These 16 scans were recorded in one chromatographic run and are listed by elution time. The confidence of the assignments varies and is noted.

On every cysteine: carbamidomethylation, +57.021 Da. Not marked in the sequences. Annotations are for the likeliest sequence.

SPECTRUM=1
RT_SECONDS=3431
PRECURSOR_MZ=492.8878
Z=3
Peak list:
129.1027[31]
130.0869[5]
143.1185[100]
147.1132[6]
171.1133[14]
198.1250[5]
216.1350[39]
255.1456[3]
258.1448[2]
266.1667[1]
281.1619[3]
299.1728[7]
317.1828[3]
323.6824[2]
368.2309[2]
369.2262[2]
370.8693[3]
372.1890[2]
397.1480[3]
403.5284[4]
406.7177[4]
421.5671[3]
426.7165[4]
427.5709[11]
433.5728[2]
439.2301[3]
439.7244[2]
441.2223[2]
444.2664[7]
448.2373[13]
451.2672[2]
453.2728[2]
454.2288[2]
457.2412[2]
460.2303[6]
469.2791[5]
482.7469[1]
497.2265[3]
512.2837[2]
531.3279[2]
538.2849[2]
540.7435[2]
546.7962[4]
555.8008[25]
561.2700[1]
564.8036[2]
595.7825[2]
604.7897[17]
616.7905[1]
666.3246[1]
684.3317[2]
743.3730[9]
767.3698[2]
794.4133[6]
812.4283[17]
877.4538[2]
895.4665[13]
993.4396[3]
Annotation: y1 +K (147.1132) | y4 +RVE (531.3279) | y4^2 (266.1667) | y5^2 +D (323.6824) | b2 +GI (171.1133) | b3 +S (258.1448) | y1-H2O (129.1027) | y1-NH3 (130.0869) | y7-H3PO4 (812.4283) | y7-H3PO4^2 (406.7177) | y8-H3PO4 (993.4396) | y8-H3PO4^2 (497.2265) | y9-H3PO4^2 (561.2700) | y10-H3PO4^2 (604.7897) | b4-H2O (368.2309) | b5-H3PO4 (469.2791) | b11-H3PO4^2 (616.7905) | a2 (143.1185) | parent-H3PO4^3 (460.2303) | internal SK-H2O (198.1250) | internal SK (216.1350) | internal SKT(+79.97) (397.1480)
Proposed sequence: GISKT(+79.97)PS(+79.97)DRVEK (prob. 90%); else GIS(+79.97)KTPS(+79.97)DRVEK (prob. 5%)
Modifications: phosphorylation on T5 and phosphorylation on S7 | Cleavages seen: 5 of 11 | Order taken from the database: G1-I2, K4-S7, R9-E11

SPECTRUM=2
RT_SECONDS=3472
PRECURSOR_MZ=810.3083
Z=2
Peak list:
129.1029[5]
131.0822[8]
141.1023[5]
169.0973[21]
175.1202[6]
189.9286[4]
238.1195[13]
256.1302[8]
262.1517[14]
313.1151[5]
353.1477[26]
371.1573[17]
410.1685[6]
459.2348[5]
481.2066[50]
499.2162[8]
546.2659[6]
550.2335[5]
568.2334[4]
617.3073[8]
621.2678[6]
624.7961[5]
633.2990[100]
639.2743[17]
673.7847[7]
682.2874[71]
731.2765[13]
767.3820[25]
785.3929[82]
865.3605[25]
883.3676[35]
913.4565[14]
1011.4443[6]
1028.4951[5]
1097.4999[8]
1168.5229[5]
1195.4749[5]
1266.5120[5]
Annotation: y1 +R (175.1202) | y2 +S (262.1517) | y9 (883.3676) | y15^2 (731.2765) | b3 +SAP (256.1302) | y5-H3PO4 (459.2348) | y6-H3PO4 (546.2659) | y7-H3PO4 (617.3073) | y9-H3PO4 (785.3929) | y9-H2O (865.3605) | y11-H3PO4 (913.4565) | y13-H3PO4 (1195.4749) | y14-H3PO4 (1266.5120) | y15-H3PO4^2 (682.2874) | b3-H2O (238.1195) | b7-H3PO4 (568.2334) | b8-H3PO4 (639.2743) | a2 (131.0822) | internal AP-CO (141.1023) | internal AP (169.0973)
Proposed sequence: SAPAS(+79.97)DGAPAASAGS(+79.97)SR (prob. 75%); else SAPAS(+79.97)DGAPAAS(+79.97)AGSSR (prob. 15%); else SAPAS(+79.97)DGAPAASAGSS(+79.97)R (prob. 10%)

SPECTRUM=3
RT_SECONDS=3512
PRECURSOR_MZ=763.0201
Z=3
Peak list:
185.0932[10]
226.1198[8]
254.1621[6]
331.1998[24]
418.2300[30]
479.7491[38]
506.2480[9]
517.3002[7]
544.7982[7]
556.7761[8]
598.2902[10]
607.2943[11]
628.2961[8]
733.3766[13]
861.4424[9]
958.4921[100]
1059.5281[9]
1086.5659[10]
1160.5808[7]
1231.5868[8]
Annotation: y3 +PSK (331.1998) | y4 +S (418.2300) | y5 +V (517.3002) | y7 +SE (733.3766) | y8 +Q (861.4424) | y9 +P (958.4921) | y9^2 (479.7491) | y10 +T (1059.5281) | y11 +T (1160.5808) | b12-H3PO4 (1231.5868) | internal SP (185.0932) | internal PQ (226.1198) | internal PQSEVS (628.2961)
Proposed sequence: KRTESEAS(+79.97)GTTTPQSEVSPSK (prob. 30%); else KRTES(+79.97)EASGTTTPQSEVSPSK (prob. 30%); else KRT(+79.97)ESEASGTTTPQSEVSPSK (prob. 15%); else KRTESEASGT(+79.97)TTPQSEVSPSK (prob. 10%)

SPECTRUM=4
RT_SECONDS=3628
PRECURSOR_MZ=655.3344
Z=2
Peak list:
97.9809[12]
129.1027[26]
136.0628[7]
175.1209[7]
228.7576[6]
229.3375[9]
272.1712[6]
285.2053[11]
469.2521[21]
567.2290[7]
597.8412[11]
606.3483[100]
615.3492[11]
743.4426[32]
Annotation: y1 +R (175.1209) | y7 (743.4426) | b2 +RK (285.2053) | b4 +S(+79.97)D (567.2290) | b4-H3PO4 (469.2521) | parent-H3PO4^2 (606.3483)
Proposed sequence: RKS(+79.97)DPGTLTVR (prob. 90%)
Modifications: phosphorylation on S3 | Cleavages seen: 3 of 10 | Order taken from the database: R1-K2, S3-D4, P5-V10

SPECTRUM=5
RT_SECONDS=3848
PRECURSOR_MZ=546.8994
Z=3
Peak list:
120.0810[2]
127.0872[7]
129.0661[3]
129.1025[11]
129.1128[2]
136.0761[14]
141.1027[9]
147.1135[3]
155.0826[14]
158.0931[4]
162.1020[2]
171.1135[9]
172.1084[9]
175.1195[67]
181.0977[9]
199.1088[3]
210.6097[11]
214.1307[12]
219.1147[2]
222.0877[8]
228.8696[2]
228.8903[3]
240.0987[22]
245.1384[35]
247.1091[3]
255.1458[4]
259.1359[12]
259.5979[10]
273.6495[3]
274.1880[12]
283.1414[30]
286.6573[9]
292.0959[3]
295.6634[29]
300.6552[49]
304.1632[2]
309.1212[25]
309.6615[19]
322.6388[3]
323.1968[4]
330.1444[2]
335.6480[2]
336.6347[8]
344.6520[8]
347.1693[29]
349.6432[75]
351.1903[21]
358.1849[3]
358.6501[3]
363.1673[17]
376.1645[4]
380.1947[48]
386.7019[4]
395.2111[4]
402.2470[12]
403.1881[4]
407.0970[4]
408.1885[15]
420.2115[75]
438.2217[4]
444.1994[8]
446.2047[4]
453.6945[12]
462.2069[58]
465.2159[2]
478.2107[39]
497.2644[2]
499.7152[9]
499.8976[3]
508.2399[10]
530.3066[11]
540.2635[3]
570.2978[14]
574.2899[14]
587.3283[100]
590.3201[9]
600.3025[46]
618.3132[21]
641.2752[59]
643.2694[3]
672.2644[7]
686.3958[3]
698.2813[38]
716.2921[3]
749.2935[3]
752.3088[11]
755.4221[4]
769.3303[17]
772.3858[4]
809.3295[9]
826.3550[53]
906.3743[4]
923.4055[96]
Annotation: y1 +R (175.1195) | y3 +GD (347.1693) | y4 +M (478.2107) | y5 +Y (641.2752) | y6 +Q (769.3303) | y7 +G (826.3550) | y8 +P (923.4055) | y8^2 (462.2069) | b2 +RG (214.1307) | b3 +H (351.1903) | b4^2 +S(+79.97) (259.5979) | b6 +PT (716.2921) | b6^2 (358.6501) | b9^2 +PGQ (499.7152) | y1-NH3 (158.0931) | y3-NH3 (330.1444) | y6-NH3 (752.3088) | y6-H2O^2 (376.1645) | y7-NH3 (809.3295) | y8-NH3 (906.3743) | y8-NH3^2 (453.6945) | b4-H3PO4 (420.2115) | b4-H3PO4^2 (210.6097) | b5-H3PO4^2 (259.1359) | b6-H3PO4 (618.3132) | b6-H2O (698.2813) | b6-H3PO4^2 (309.6615) | b6-H2O^2 (349.6432) | b7-H3PO4^2 (358.1849) | b8-H3PO4 (772.3858) | b8-H3PO4^2 (386.7019) | a1 (129.1128) | a3 (323.1968) | internal PG-CO (127.0872) | internal PG (155.0826) | internal PT-CO (171.1135) | internal PT-H2O (181.0977) | internal PT (199.1088) | internal PGQ (283.1414) | internal PGQY (446.2047) | imm. Y (136.0761)
Proposed sequence: RGHS(+79.97)PTPGQYMGDR (prob. 99%)
Modifications: phosphorylation on S4 | Cleavages seen: 10 of 13 | Order taken from the database: R1-G2, P5-T6, G12-D13

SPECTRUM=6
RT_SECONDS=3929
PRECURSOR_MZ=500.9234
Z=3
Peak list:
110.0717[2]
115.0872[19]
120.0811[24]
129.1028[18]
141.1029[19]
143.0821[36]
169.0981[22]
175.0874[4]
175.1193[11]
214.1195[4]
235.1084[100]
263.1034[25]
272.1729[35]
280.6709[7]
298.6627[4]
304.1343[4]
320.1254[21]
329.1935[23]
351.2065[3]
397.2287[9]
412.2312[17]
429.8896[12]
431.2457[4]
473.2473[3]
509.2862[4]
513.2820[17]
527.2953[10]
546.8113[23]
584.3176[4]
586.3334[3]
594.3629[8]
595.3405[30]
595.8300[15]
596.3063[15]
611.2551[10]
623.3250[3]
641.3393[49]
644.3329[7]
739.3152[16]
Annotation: y1 +R (175.1193) | y3 +PG (329.1935) | y5 +PT (527.2953) | y12^2 (644.3329) | y12^3 (429.8896) | b2 +AA (143.0821) | b3 +A (214.1195) | y4-H2O (412.2312) | y5-H2O (509.2862) | y6-H3PO4^2 (298.6627) | y11-H3PO4^2 (546.8113) | y12-H3PO4^2 (595.3405) | b13-H3PO4^2 (586.3334) | a2 (115.0872) | internal PPASLK (594.3629)
Proposed sequence: AAAPPASLKS(+79.97)PTPGR (prob. 75%); else AAAPPASLKSPT(+79.97)PGR (prob. 20%)

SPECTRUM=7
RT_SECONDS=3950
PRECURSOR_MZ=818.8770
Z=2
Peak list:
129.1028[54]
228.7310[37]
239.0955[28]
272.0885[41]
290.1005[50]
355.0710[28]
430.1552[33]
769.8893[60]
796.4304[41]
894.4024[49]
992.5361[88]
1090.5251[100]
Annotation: y7 (894.4024) | y9 +PV (1090.5251) | b3 +SSD (290.1005) | y1-H2O (129.1028) | y7-H3PO4 (796.4304) | y9-H3PO4 (992.5361) | b3-H2O (272.0885) | parent-H3PO4^2 (769.8893)
Proposed sequence: SSDVSAPVPS(+79.97)PEKEK (prob. 60%)

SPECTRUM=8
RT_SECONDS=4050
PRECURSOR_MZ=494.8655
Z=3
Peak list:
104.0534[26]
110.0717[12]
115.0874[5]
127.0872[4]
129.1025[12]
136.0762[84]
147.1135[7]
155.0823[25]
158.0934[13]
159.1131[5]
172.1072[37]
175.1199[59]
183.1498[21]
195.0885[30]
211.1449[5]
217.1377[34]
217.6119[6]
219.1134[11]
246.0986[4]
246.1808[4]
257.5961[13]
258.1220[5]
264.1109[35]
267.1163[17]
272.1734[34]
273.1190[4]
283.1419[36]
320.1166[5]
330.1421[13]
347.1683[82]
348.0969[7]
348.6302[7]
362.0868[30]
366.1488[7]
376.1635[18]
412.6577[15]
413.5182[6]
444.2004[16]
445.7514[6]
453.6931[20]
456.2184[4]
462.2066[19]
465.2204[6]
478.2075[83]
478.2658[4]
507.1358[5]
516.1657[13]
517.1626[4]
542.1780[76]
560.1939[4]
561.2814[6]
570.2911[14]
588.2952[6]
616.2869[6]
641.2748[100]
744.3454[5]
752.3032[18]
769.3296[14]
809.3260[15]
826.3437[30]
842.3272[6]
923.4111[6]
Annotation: y1 +R (175.1199) | y3 +GD (347.1683) | y4 +M (478.2075) | y5 +Y (641.2748) | y6 +Q (769.3296) | y7 +G (826.3437) | y8 +P (923.4111) | y8^2 (462.2066) | b2 +GH (195.0885) | b3 +S(+79.97) (362.0868) | b5 +PT (560.1939) | b8 +PGQ (842.3272) | y1-NH3 (158.0934) | y2-NH3 (273.1190) | y3-NH3 (330.1421) | y6-NH3 (752.3032) | y6-H2O^2 (376.1635) | y7-NH3 (809.3260) | y8-NH3^2 (453.6931) | b3-H3PO4 (264.1109) | b5-H2O (542.1780) | b6-H2O^2 (320.1166) | b7-H3PO4 (616.2869) | b7-H2O^2 (348.6302) | b8-H3PO4 (744.3454) | b8-H2O^2 (412.6577) | internal PG-CO (127.0872) | internal PG (155.0823) | internal PGQ (283.1419) | imm. M (104.0534) | imm. H (110.0717) | imm. Y (136.0762)
Proposed sequence: GHS(+79.97)PTPGQYMGDR (prob. 99%)
Modifications: phosphorylation on S3 | Cleavages seen: 9 of 12 | Order taken from the database: G1-H2, P4-T5, G11-D12

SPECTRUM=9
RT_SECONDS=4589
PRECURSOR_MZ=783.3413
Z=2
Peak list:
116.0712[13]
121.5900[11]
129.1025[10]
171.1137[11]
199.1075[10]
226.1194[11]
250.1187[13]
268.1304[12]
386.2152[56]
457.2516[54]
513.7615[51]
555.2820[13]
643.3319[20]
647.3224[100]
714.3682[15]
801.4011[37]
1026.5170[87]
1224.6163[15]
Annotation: y3 +PNR (386.2152) | y4 +A (457.2516) | y5 +W (643.3319) | y6 +A (714.3682) | y7 +S (801.4011) | y9 +PQ (1026.5170) | y9^2 (513.7615) | y11 +PT (1224.6163) | y10-H2O^2 (555.2820) | y12-H3PO4^2 (647.3224) | internal PT-CO (171.1137) | internal PT (199.1075) | internal PQ (226.1194)
Proposed sequence: SSS(+79.97)PTPQSAWAPNR (prob. 85%); else SSSPT(+79.97)PQSAWAPNR (prob. 10%)
Modifications: phosphorylation on S3 | Cleavages seen: 7 of 13 | Order taken from the database: S1-S3, P4-T5, P6-Q7, P12-R14

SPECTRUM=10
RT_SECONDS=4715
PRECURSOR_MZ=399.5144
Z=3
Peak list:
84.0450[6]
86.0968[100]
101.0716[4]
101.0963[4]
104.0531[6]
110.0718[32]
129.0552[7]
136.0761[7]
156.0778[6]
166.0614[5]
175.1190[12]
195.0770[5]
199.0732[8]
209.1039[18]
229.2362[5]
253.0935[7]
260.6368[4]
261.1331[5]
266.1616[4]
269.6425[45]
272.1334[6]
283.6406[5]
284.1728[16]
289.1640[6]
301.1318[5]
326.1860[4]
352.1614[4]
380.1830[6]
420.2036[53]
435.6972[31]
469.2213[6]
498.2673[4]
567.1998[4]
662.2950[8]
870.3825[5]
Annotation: y1 +R (175.1190) | y2 +N (289.1640) | y3 +M (420.2036) | b2 +YH (301.1318) | b4 +VS(+79.97) (567.1998) | y2-NH3 (272.1334) | b4-H3PO4 (469.2213) | b5-H3PO4^2 (283.6406) | imm. L/I (86.0968) | imm. M (104.0531) | imm. H (110.0718) | imm. Y (136.0761)
Proposed sequence: YHVS(+79.97)PLMNR (prob. 99%)
Modifications: phosphorylation on S4 | Cleavages seen: 5 of 8 | Order taken from the database: Y1-H2, V3-S4, P5-L6

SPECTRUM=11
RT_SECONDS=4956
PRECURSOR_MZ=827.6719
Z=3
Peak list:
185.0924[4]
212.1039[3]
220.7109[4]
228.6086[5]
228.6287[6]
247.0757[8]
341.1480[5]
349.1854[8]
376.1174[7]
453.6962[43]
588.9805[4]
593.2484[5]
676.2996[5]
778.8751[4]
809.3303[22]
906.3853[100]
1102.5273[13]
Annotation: y3 +SSR (349.1854) | y5 +ED (593.2484) | y7 +SE (809.3303) | y8 +P (906.3853) | y8^2 (453.6962) | b2 +MD (247.0757) | b3 +E (376.1174) | internal PS (185.0924)
Proposed sequence: MDELEKYSSES(+79.97)PVPSEEDSSR (prob. 60%); else MDELEKYSS(+79.97)ESPVPSEEDSSR (prob. 10%); else MDELEKYS(+79.97)SESPVPSEEDSSR (prob. 10%); else MDELEKY(+79.97)SSESPVPSEEDSSR (prob. 5%)

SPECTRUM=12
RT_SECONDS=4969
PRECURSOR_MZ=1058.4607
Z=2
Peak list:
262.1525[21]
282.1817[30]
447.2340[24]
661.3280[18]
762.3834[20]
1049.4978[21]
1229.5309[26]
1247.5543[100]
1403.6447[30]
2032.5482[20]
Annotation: y2 +SR (262.1525) | y4 +NA (447.2340) | y6 +DV (661.3280) | y7 +T (762.3834) | y10 +GTE (1049.4978) | y12-H3PO4 (1247.5543) | y14-H3PO4 (1403.6447) | b3-H2O (282.1817)
Proposed sequence: VSLADEGVES(+79.97)GTETDVNASR (prob. 85%)
Modifications: phosphorylation on S10 | Cleavages seen: 5 of 19 | Order taken from the database: V1-S10, G11-E13, D15-V16, N17-A18, S19-R20

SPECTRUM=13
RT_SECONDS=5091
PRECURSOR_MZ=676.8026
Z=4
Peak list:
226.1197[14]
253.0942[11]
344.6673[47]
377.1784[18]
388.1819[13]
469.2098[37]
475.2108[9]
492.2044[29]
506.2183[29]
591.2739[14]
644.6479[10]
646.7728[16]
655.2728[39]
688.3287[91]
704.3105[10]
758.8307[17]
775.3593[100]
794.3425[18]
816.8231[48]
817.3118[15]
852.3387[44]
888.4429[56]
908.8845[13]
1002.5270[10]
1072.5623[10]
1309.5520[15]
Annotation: y3 +SDR (377.1784) | y4 +D (492.2044) | y5 +V (591.2739) | y6 +P (688.3287) | y6^2 (344.6673) | y7 +S (775.3593) | y7^2 (388.1819) | y8 +L (888.4429) | y10 +AI (1072.5623) | b2 +DH (253.0942) | b13^2 (816.8231) | b14^2 +A (852.3387) | b15^2 +I (908.8845) | b11-H3PO4 (1309.5520) | b11-H3PO4^2 (655.2728) | internal PQ (226.1197)
Proposed sequence: DHDQERQETST(+79.97)PQAILSPVDSDR (prob. 50%); else DHDQERQETS(+79.97)TPQAILSPVDSDR (prob. 20%); else DHDQERQET(+79.97)STPQAILSPVDSDR (prob. 20%)

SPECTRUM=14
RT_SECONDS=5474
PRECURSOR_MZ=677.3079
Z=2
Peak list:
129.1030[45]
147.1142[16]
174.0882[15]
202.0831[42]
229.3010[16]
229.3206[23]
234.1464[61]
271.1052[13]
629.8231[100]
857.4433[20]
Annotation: y1 +K (147.1142) | y2 +S (234.1464) | b2 +NS (202.0831) | y1-H2O (129.1030) | b3-H3PO4 (271.1052) | a2 (174.0882)
Proposed sequence: NSS(+79.97)LFKSFESK (prob. 50%); else NSSLFKS(+79.97)FESK (prob. 35%)

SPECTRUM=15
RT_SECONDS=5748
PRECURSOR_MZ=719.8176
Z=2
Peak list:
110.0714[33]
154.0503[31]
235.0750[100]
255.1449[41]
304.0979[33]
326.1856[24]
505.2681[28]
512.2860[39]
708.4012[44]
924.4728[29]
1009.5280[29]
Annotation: y2 +HV (255.1449) | y3 +A (326.1856) | y5 +SV (512.2860) | y7 +PV (708.4012) | y9 +DT (924.4728) | b2 +SM(+15.99) (235.0750) | b3-H3PO4 (304.0979) | imm. H (110.0714)
Proposed sequence: SM(+15.99)S(+79.97)LDTPVSVAHV (prob. 95%)
Modifications: oxidation on M2 and phosphorylation on S3 | Cleavages seen: 6 of 12 | Order taken from the database: S1-M2, S3-L4, D5-T6, P7-V8, S9-V10, H12-V13

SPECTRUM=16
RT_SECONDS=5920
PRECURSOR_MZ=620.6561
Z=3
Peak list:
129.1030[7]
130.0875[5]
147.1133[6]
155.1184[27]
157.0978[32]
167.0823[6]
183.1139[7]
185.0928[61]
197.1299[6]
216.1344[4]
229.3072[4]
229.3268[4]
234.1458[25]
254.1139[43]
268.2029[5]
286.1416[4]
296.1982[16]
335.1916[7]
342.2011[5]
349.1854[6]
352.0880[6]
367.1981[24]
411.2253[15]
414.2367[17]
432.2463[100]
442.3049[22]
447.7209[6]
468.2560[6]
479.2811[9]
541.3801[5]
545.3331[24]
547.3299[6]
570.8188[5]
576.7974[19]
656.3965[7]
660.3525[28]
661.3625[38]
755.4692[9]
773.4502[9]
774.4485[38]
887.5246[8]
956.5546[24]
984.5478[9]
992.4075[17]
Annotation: y1 +K (147.1133) | y4 +PVV (442.3049) | y5 +V (541.3801) | y6 +D (656.3965) | y7 +V (755.4692) | b8 (992.4075) | y1-H2O (129.1030) | y1-NH3 (130.0875) | b4-H3PO4 (468.2560) | b8-H3PO4^2 (447.7209)
Proposed sequence: VRT(+79.97)EPEAEIVDVPVVK (prob. 90%)
Modifications: phosphorylation on T3 | Cleavages seen: 6 of 15 | Order taken from the database: V1-E8, P13-V15

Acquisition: The sample originates from Caenorhabditis elegans. The study asks how C. elegans encodes a learned salt concentration, and seeks neuronal targets of the kinase PKC-1. Neuron-specific proteins were biotinylated by pan-neuronal TurboID and enriched with streptavidin. Total and phosphopeptide profiles were then compared between pkc-1 loss-of-function mutants and worms expressing gain-of-function pkc-1 pan-neuronally, in triplicate. Experimental condition: material: whole animals, neuronal proteins labelled by TurboID; genotype: pan-neuronal pkc-1(A160E) gain of function; pan-neuronal TurboID; time: young adult; extract: streptavidin-enriched proteins, phosphopeptides. Protease used: trypsin. Precursors were fragmented using HCD; instrument: Q Exactive HF.